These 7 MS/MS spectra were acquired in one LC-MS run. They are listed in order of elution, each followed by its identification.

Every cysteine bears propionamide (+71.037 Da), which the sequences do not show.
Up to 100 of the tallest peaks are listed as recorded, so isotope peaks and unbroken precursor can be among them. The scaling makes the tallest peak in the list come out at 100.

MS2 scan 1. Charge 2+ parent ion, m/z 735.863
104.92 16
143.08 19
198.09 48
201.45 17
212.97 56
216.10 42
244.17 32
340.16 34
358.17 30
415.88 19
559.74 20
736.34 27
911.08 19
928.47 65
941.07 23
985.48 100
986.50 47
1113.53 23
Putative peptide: GSAAAQGPASTQAEPK [90%]
Share of listed intensity explained: 58%
Stretches of unproven order: G1-A3, P8-E14, P15-K16
Fragment matches: 244.17 = y2 | 928.47 = y9 | 985.48 = y10 | 216.10 = b3 | 358.17 = b5 | 198.09 = b3-H2O | 340.16 = b5-H2O | 143.08 = int. AA

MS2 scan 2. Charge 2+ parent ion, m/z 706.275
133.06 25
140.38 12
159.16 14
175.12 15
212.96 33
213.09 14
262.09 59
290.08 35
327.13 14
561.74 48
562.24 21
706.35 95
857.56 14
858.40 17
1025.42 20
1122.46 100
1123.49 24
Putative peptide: DCPDNAEEYER [90%]
Share of listed intensity explained: 58%
Stretches of unproven order: D1-C2, D4-E10
Fragment matches: 175.12 = y1 | 1025.42 = y8 | 1122.46 = y9 | 561.74 = y9++ | 290.08 = b2 | 262.09 = a2 | 213.09 = int. PD | 327.13 = int. PDN | 562.24 = y9++ 13C

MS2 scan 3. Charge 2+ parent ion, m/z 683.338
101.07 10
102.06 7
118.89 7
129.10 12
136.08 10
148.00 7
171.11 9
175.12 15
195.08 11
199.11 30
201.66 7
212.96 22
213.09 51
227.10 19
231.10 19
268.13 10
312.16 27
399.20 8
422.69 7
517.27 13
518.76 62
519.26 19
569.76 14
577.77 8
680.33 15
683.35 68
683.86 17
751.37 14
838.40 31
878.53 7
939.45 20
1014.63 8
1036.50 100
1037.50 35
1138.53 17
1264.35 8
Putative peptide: ETVPTSAYSSPAR [99%]
Share of listed intensity explained: 61%
Stretches of unproven order: E1-T2, S9-A12
Fragment matches: 175.12 = y1 | 517.27 = y5 | 680.33 = y6 | 751.37 = y7 | 838.40 = y8 | 939.45 = y9 | 1036.50 = y10 | 518.76 = y10++ | 231.10 = b2 | 213.09 = b2-H2O | 312.16 = b3-H2O | 102.06 = a1 | 171.11 = int. PT-CO | 199.11 = int. PT | 136.08 = imm(Y) | 1037.50 = y10 13C

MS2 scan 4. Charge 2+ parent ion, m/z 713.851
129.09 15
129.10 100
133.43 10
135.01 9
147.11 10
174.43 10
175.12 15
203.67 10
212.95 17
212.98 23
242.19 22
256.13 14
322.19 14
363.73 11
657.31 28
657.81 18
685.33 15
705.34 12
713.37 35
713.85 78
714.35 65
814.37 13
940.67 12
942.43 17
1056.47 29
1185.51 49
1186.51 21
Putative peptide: LKENQEFSEFR [99%]
Share of listed intensity explained: 59%
Stretches of unproven order: F7-E9
Fragment matches: 175.12 = y1 | 322.19 = y2 | 685.33 = y5 | 814.37 = y6 | 942.43 = y7 | 1056.47 = y8 | 1185.51 = y9 | 657.31 = y10++ | 242.19 = b2 | 705.34 = prec-NH3++ | 713.85 = prec++ | 657.81 = y10++ 13C | 714.35 = prec++ 13C | 1186.51 = y9 13C

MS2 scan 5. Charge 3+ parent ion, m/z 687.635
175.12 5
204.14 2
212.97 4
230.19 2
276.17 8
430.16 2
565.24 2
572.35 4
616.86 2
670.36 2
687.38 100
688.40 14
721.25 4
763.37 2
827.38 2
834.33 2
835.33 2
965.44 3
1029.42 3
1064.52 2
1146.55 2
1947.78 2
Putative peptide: TDM[Oxidation]DNQIVVSDYVQM[Oxidation]DR [90%]
Share of listed intensity explained: 12%
Stretches of unproven order: T1-Q6, S10-D11, Y12-V13, Q14-D16
Fragment matches: 175.12 = y1 | 565.24 = y4 | 827.38 = y6 | 1029.42 = y8 | 721.25 = b6 | 834.33 = b7 | 835.33 = b7 13C

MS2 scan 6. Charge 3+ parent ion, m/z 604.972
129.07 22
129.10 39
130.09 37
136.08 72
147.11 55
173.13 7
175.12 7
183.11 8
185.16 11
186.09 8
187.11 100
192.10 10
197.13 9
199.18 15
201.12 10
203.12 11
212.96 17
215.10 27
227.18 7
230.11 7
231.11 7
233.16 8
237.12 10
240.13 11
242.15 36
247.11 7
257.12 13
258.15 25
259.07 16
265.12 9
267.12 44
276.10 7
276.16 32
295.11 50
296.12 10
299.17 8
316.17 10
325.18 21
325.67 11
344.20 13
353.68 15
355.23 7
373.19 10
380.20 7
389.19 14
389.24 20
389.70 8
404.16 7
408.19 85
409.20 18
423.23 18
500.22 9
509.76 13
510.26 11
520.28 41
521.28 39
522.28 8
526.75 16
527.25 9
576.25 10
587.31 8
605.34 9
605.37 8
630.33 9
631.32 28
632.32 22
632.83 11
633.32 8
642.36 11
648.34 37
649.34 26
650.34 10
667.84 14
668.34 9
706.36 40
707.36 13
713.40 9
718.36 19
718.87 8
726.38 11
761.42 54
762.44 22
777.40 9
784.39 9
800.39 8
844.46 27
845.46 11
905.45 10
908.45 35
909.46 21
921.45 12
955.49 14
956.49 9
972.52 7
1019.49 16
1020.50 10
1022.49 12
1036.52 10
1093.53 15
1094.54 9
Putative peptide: M[Oxidation]FLLQGAQM[Oxidation]LQMLEK [99%]
Share of listed intensity explained: 54%
Stretches of unproven order: M1-F2, L4-G6
Fragment matches: 147.11 = y1 | 276.16 = y2 | 389.24 = y3 | 520.28 = y4 | 648.34 = y5 | 761.42 = y6 | 908.45 = y7 | 1036.52 = y8 | 295.11 = b2 | 408.19 = b3 | 706.36 = b6 | 777.40 = b7 | 905.45 = b8 | 129.10 = y1-H2O | 130.09 = y1-NH3 | 258.15 = y2-H2O | 630.33 = y5-H2O | 844.46 = y7-CH4SO | 972.52 = y8-CH4SO | 1019.49 = y8-NH3 | 509.76 = y8-H2O++ | 231.11 = b2-CH4SO | 344.20 = b3-CH4SO | 642.36 = b6-CH4SO | 713.40 = b7-CH4SO | 267.12 = a2 | 380.20 = a3 | 129.07 = int. GA | 186.09 = int. QG | 242.15 = int. LQ | 257.12 = int. QGA | 276.10 = int. QM[Oxidation] | 299.17 = int. LQG | 355.23 = int. LLQ | 373.19 = int. LQM | 296.12 = b2 13C | 409.20 = b3 13C | 510.26 = y8-H2O++ 13C | 649.34 = y5 13C | 650.34 = y5 13C2 | 707.36 = b6 13C | 845.46 = y7-CH4SO 13C | 909.46 = y7 13C | 1020.50 = y8-NH3 13C
Probable second peptide in the scan: DVYTAGIATHFVDFEK [z=3] - 215.10 = b2 | 423.23 = y3 | 784.39 = y6 | 921.45 = y7 | 1022.49 = y8 | 1093.53 = y9

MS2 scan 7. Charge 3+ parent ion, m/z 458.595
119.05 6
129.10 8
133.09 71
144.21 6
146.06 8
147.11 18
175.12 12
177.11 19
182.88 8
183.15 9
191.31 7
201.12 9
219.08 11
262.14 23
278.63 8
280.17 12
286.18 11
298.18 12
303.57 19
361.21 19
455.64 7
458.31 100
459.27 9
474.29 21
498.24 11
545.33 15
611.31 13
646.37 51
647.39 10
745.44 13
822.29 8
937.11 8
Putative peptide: MSPLSIVTALVDK [99%]
Share of listed intensity explained: 44%
Stretches of unproven order: M1-S2, P3-I6
Fragment matches: 147.11 = y1 | 262.14 = y2 | 361.21 = y3 | 474.29 = y4 | 545.33 = y5 | 646.37 = y6 | 745.44 = y7 | 219.08 = b2 | 129.10 = y1-H2O | 498.24 = b5-H2O | 611.31 = b6-H2O | 201.12 = int. LS | 280.17 = int. SPL-H2O | 286.18 = int. TAL | 298.18 = int. SPL

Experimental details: The sample analysed here came from Bos taurus. The sample: strain: German Holstein; material: kidney cortex and medulla; medium: total mixed ration, 15% crude protein. Protein cleavage by trypsin. Recorded on Q Exactive HF.